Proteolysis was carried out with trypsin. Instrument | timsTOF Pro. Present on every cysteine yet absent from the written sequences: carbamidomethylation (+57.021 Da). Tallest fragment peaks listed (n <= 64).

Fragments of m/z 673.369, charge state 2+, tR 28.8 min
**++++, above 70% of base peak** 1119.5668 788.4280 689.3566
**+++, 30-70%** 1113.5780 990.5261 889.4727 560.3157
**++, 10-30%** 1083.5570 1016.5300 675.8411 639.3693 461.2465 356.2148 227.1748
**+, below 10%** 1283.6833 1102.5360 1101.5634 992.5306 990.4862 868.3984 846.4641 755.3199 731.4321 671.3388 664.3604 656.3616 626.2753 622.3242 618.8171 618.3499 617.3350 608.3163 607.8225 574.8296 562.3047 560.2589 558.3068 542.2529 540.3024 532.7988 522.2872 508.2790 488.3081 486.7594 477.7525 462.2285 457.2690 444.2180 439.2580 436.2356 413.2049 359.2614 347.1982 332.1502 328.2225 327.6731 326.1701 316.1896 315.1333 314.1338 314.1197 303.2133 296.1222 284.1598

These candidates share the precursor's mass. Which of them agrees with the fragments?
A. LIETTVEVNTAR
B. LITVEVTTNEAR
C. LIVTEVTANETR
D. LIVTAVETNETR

Best fit: A

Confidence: very high, 99%
Marked peaks: y3 347.1982, y4 461.2465, y5 560.3157, y6 689.3566, y7 788.4280, y8 889.4727, y9 990.5261, y10 1119.5668, b2 227.1748, b3 356.2148, b4 457.2690, b5 558.3068, y4-NH3 444.2180, y6-H2O 671.3388, y8-H2O++ 436.2356, y9-H2O++ 486.7594, y10-H2O 1101.5634, y10-NH3 1102.5360, y11-H2O++ 607.8225, y11-NH3++ 608.3163, b4-H2O 439.2580, b5-H2O 540.3024, b6-H2O 639.3693, b10-NH3 1083.5570, a3 328.2225, parent-H2O++ 664.3604